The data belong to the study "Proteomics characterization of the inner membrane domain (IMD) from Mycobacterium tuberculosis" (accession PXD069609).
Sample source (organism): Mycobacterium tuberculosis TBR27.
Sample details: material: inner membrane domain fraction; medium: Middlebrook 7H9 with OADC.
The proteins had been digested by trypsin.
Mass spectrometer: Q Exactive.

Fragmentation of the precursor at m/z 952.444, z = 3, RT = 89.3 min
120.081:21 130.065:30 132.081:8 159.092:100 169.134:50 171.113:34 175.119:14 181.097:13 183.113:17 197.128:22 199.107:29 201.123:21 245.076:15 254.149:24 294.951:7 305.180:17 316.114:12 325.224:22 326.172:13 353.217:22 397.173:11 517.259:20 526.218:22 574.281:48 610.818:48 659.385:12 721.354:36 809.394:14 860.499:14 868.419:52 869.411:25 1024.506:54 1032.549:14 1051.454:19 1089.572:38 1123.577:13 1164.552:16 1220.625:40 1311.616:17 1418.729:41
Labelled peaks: 305.18 = y3+ +GTK; 517.26 = y5+ +PD; 574.28 = y6+ +G; 721.35 = y7+ +F; 868.42 = y8+ +F; 1024.51 = y10+ +GV; 1123.58 = y11+ +V; 1220.63 = y12+ +P; 610.82 = y12++; 1418.73 = y14+ +PT; 397.17 = b4-H2O+; 526.22 = b5-H2O+; 201.12 = a2+; 169.13 = internal VP-CO; 171.11 = internal VA; 181.10 = internal PT-H2O; 197.13 = internal VP; 199.11 = internal PT; 245.08 = internal DE; 254.15 = internal PVG; 316.11 = internal ADE; 353.22 = internal PVGV; 120.08 = immonium F; 159.09 = immonium W; 869.41 = y8+ isotope
Proposed sequence: EVADEMGFGDTWVPTPVGVFFGPDGTK
Conf.: 0.90
Mods: none | Calculated mass: 2854.3160 Da | Share of listed intensity explained: 76% | Source protein: Cholesterol oxidase (choD, P9WMV9) | Protein positions: 144-170 | Protein's organism: Mycobacterium tuberculosis | Measured neutral mass: 2854.310 Da